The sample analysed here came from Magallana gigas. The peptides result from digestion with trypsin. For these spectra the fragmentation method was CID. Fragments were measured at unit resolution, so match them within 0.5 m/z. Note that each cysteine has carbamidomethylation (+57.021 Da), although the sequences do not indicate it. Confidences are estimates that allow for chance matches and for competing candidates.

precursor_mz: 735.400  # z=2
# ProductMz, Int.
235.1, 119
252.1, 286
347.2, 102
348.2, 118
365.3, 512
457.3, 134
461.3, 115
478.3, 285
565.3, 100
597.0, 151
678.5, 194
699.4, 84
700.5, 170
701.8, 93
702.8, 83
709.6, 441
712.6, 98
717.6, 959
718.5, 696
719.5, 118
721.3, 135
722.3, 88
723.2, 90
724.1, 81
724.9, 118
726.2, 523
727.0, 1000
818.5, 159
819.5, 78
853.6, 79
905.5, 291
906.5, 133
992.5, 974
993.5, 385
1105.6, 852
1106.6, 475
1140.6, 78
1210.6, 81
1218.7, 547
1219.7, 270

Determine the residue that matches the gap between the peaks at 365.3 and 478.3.
That is a gap of 113.0, so it matches leucine or isoleucine (L/I) (residue mass 113.1).

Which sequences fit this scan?
NHLISSSSELAALK
Certainty: 99%
Also possible: none found

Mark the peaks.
{"818.5": "y8", "905.5": "y9", "992.5": "y10", "1105.6": "y11", "1218.7": "y12", "678.5": "y13^2", "252.1": "b2", "365.3": "b3", "478.3": "b4", "565.3": "b5", "1210.6": "b12", "235.1": "b2-NH3", "347.2": "b3-H2O", "348.2": "b3-NH3", "461.3": "b4-NH3", "721.3": "b7-H2O", "726.2": "parent-H2O^2", "819.5": "y8 isotope", "906.5": "y9 isotope", "993.5": "y10 isotope", "1106.6": "y11 isotope", "1219.7": "y12 isotope"}

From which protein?
UDP-glucose:glycoprotein glucosyltransferase 1 (A0A8W8IXA6), residues 296 to 309 (shared; other genes: 1).

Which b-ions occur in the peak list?
b2, b3, b4, b5 and b12.

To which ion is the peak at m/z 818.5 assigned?
Peak at m/z 818.5, assigned y8: the last 8 residues (SSELAALK), charge 1+.

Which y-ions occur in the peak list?
y8, y9, y10, y11, y12 and y13.